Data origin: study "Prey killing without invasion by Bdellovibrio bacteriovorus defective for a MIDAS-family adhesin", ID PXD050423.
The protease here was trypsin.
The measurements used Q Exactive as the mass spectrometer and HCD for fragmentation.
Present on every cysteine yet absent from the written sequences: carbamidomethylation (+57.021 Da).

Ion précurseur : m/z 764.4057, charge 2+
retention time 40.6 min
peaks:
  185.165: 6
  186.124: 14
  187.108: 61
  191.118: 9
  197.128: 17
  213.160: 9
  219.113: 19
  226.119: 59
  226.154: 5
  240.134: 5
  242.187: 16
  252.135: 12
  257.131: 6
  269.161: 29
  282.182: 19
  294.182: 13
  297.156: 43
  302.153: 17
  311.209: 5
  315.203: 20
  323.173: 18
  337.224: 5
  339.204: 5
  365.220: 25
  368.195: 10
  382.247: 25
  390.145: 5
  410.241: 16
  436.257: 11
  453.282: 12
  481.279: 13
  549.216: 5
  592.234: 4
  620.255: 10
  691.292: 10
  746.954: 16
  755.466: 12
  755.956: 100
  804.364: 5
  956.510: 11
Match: AGPALAAGCTMVLKPA
Confidence: good
Theoretical neutral mass: 1526.7949 Da; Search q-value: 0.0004; Specificity: one end was not made by the enzyme; Order not shown by the fragments: A1-P3, A7-L13, P15-A16
Peak assignments: 187.108 [y2], 226.119 [b3], 269.161 [a4], 282.182 [internal PAL], 297.156 [b4], 315.203 [y3], 339.204 [internal GPAL], 382.247 [a5], 390.145 [internal AGCT], 410.241 [b5], 453.282 [a6], 481.279 [b6]